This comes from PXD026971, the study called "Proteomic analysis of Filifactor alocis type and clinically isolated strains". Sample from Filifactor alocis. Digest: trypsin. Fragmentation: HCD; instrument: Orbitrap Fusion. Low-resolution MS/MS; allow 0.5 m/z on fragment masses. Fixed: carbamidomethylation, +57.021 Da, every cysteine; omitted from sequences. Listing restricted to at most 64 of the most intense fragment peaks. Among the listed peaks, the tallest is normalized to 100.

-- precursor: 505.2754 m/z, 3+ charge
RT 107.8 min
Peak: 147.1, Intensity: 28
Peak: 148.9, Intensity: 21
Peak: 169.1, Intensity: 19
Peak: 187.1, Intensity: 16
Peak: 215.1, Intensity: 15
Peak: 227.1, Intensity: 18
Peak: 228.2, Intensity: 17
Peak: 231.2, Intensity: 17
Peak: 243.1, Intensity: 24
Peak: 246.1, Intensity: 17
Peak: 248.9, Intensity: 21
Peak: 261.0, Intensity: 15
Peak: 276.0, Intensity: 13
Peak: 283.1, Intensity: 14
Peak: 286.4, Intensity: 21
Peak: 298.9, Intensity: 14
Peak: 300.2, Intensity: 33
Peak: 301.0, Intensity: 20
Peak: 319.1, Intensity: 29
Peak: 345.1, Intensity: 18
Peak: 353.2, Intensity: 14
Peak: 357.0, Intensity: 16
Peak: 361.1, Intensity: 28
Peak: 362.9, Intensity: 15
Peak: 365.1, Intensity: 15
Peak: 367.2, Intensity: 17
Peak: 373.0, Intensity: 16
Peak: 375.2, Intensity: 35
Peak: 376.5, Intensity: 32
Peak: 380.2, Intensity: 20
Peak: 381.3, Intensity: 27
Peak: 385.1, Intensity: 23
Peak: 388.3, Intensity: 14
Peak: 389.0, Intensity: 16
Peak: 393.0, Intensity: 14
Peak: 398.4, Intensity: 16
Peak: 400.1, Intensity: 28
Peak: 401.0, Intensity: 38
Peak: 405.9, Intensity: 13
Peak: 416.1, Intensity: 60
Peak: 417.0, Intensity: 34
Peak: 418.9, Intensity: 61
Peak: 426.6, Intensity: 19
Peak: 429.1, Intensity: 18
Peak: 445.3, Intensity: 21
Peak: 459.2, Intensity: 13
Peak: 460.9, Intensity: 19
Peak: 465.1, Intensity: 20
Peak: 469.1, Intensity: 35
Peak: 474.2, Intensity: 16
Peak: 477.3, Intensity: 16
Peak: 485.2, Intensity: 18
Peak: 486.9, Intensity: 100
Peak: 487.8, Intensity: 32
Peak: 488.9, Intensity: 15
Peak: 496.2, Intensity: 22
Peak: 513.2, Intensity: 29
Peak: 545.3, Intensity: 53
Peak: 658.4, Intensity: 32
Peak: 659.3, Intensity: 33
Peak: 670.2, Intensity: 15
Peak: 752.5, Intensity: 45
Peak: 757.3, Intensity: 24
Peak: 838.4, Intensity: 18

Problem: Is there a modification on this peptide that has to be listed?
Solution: No modification to report.

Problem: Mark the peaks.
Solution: [(416.1, "y4"), (545.3, "y5"), (658.4, "y6"), (513.2, "b5"), (147.1, "y1"), (400.1, "b4"), (757.3, "y7 or b7"), (496.2, "b5-NH3"), (485.2, "b9 2+ or a5"), (345.1, "y3"), (246.1, "y2")]

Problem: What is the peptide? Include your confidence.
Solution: DGLNIEDVLEAVVK (0.99)

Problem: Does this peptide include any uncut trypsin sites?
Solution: None.

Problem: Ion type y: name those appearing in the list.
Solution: y1, y2, y3, y4, y5 and y6.